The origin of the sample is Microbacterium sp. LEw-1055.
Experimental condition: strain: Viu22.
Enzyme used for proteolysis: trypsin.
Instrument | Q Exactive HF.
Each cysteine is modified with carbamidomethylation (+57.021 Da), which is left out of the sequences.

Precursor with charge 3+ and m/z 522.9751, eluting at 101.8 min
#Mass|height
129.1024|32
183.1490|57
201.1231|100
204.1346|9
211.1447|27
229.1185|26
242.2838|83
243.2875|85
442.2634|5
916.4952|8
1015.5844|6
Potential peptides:
1. DLLPIVDKVIQEGK: 0.90
Chemical formula: C71H123N17O22; Theoretical neutral mass: 1565.9029 Da; Precursor error: +0.4 ppm; Intensity explained: 43%; Backbone bonds with an ion: 4 of 13; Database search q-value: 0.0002; Stretches of unproven order: D1-L2, L3-I5, D7-E12, G13-K14
Marked peaks: 201.1231 [a(2)], 129.1024 [y(1)-H2O], 229.1185 [b(2)], 204.1346 [y(2)], 916.4952 [y(8)], 1015.5844 [y(9)], 442.2634 [int VDKV]